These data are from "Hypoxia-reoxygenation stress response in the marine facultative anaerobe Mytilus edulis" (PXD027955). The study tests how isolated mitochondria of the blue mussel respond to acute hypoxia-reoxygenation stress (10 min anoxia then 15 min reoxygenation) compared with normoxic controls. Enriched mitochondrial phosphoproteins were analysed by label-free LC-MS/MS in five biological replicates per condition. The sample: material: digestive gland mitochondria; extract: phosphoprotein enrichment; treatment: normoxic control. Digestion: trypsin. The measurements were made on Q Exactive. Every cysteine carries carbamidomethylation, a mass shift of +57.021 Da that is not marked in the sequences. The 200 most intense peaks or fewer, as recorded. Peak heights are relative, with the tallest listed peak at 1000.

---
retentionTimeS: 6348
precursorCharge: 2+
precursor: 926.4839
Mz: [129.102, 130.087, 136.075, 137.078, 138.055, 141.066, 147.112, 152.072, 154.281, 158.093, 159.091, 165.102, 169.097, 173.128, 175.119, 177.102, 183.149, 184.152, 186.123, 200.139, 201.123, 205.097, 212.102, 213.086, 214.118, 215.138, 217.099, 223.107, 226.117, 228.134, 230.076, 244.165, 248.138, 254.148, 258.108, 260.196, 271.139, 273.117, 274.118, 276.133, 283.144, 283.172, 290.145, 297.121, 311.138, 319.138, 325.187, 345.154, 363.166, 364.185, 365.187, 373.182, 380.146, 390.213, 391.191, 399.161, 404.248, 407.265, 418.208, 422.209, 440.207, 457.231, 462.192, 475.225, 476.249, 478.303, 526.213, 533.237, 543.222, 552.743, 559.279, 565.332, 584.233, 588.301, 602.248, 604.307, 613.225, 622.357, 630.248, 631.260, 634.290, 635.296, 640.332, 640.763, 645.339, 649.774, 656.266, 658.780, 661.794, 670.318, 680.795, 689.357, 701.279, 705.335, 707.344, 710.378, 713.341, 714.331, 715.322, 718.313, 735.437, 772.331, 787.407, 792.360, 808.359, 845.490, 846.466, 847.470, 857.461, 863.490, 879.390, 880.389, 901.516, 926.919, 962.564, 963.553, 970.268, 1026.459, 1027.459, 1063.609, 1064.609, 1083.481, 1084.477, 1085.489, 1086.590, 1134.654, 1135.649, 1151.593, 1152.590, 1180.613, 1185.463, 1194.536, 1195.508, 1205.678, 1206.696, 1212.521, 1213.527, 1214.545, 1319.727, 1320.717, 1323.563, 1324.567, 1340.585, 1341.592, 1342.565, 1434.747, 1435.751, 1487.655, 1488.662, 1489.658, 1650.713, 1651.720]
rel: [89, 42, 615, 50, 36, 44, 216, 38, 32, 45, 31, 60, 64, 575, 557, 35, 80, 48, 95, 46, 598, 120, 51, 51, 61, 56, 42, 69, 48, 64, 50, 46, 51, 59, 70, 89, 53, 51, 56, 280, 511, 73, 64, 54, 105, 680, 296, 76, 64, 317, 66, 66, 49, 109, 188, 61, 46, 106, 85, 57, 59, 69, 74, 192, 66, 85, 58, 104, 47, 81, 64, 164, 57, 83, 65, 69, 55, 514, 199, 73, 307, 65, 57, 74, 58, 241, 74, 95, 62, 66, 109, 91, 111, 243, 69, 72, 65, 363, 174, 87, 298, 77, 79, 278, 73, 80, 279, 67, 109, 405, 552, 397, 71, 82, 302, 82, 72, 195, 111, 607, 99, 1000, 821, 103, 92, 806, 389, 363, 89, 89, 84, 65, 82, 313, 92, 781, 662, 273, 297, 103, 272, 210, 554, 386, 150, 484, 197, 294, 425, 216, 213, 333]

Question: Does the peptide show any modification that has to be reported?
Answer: No, none.

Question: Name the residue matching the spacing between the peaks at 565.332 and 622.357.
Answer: The gap amounts to 57.025; the matching residue is glycine (G) at residue mass 57.021.

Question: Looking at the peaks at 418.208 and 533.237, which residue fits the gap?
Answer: The spacing of 115.029 matches aspartate (D), whose residue mass is 115.027.

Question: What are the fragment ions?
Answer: 147.112 y1, 260.196 y2, 407.265 y3, 478.303 y4, 565.332 y5, 622.357 y6, 735.437 y7, 863.490 y8, 962.564 y9, 1063.609 y10, 1134.654 y11, 1205.678 y12, 1319.727 y13, 1434.747 y14, 205.097 b2, 319.138 b3, 418.208 b4, 533.237 b5, 718.313 b7, 129.102 y1-H2O, 130.087 y1-NH3, 845.490 y8-H2O, 846.466 y8-NH3, 630.248 b6-NH3, 701.279 b7-NH3, 772.331 b8-NH3, 177.102 a2, 390.213 a4, 271.139 internal-GNV, 363.166 internal-GSAF, 847.470 y8-NH3 iso1, 1064.609 y10 iso1, 1135.649 y11 iso1, 1435.751 y14 iso1

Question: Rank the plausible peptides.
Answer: FGNVDNAATVQLGSAFIK
How sure: 99%

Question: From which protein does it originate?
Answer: CPD (MEDL_19239, A0A8S3RDM3), residues 907 to 924.

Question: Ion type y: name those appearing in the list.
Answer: y1, y2, y3, y4, y5, y6, y7, y8, y9, y10, y11, y12, y13 and y14.

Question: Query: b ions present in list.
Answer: b2, b3, b4, b5 and b7.